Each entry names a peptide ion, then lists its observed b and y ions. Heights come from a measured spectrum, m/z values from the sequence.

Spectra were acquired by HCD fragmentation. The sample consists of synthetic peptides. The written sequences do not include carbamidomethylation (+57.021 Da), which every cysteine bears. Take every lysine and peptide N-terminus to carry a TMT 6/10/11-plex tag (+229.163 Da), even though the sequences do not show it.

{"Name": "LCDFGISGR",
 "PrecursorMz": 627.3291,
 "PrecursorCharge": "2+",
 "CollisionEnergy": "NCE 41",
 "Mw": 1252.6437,
 "mz_array": [175.119,232.140,319.172,343.254,432.257,489.278,503.285,618.312,636.346,751.373,765.380,822.402,911.404,935.486,1022.518],
 "intensity_array": [30,8,10,18,3,10,12,79,100,9,16,70,20,12,4],
 "label": ["y1","y2","y3","b1","y4","y5","b2","b3","y6","y7","b4","b5","y8","b6","b7"]}

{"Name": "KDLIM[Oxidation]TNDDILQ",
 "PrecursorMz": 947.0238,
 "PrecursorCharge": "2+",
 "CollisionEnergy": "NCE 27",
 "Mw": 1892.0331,
 "mz_array": [147.076,260.160,587.428,588.857,645.878,702.455,703.392,760.905,815.539,817.447,873.989,928.623,965.424,1075.659,1520.803,1633.887],
 "intensity_array": [9,16,3,2,4,9,22,86,3,100,93,7,1,2,2,3],
 "label": ["y1","y2","b1","b6++","b7++","b2","b8++","b9++","b3","b10++","b11++","b4","y8","b5","b9","b10"]}

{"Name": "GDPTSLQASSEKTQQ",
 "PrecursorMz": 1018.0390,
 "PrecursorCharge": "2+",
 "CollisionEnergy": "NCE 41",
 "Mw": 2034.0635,
 "mz_array": [287.192,402.219,499.271,600.319,687.351,733.441,800.435,830.451,862.483,928.494,949.515,999.531,1036.547,1107.584,1235.643],
 "intensity_array": [9,100,3,6,11,8,6,2,3,8,3,3,4,3,2],
 "label": ["b1","b2","b3","b4","b5","y4","b6","b12++","y5","b7","y6","b8","y7","y8","y9"]}

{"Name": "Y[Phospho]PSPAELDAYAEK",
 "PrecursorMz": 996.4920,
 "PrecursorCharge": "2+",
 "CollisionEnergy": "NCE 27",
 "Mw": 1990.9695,
 "mz_array": [376.276,473.200,505.318,576.355,657.285,668.353,739.419,760.396,810.456,825.375,925.483,954.417,1038.567,1067.501,1167.609,1182.528,1253.565,1335.699,1416.629,1487.666,1519.784,1616.708],
 "intensity_array": [33,100,15,18,10,4,10,5,47,6,8,13,12,5,5,30,4,10,4,3,31,7],
 "label": ["y1","b1","y2","y3","b3","y10++","y4","y12++","y5","b5","y6","b6","y7","b7","y8","b8","b9","y10","b10","b11","y12","b12"]}

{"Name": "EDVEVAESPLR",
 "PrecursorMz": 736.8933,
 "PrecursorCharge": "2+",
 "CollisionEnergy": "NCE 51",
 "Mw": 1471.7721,
 "mz_array": [175.119,288.203,359.213,385.256,472.288,474.240,573.308,672.367,702.351,771.436,801.419,872.456,999.547,1001.499],
 "intensity_array": [60,2,21,8,13,100,33,1,70,3,13,6,2,1],
 "label": ["y1","y2","b1","y3","y4","b2","b3","y6","b4","y7","b5","b6","y9","b7"]}

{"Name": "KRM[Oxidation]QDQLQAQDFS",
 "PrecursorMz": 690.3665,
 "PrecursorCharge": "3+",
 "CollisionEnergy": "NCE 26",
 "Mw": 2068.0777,
 "mz_array": [106.050,253.118,368.145,496.204,567.329,631.358,687.900,751.929,787.448,851.477,908.991],
 "intensity_array": [4,52,9,9,35,13,26,65,43,39,100],
 "label": ["y1","y2","y3","y4","b5++","b6++","b7++","b8++","b9++","b10++","b11++"]}